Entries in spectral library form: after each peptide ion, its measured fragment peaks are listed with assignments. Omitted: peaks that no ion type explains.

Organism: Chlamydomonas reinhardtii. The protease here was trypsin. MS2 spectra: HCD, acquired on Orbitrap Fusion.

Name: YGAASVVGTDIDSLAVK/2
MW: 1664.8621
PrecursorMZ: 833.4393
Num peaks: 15
221.0918 30 b(2)
292.1289 52 b(3)
317.2183 22 y(3)
363.1652 18 b(4)
430.3014 15 y(4)
450.1975 16 b(5)
531.2554 47 b(6)-18
632.3600 23 y(6)
745.4436 16 y(7)
860.4722 15 y(8)
1018.5408 100 y(10)
1117.6099 66 y(11)
1216.6766 20 y(12)
1303.7086 15 y(13)
1304.7134 16 y(13) M+1
Assignment confidence: near certain

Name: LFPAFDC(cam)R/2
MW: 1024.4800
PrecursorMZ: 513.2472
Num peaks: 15
120.0809 24 Imm-F
141.1023 13 internal PA-28
169.0972 12 internal PA
175.1187 7 y(1)
233.1647 39 a(2)
261.1595 11 b(2)
316.1656 2 internal FPA
335.1492 46 y(2)
383.1707 100 y(6)(2+)
431.1923 10 internal PAFD
450.1765 5 y(3)
456.7050 4 y(7)(2+)
597.2445 33 y(4)
668.2817 43 y(5)
765.3348 81 y(6)
Assignment confidence: near certain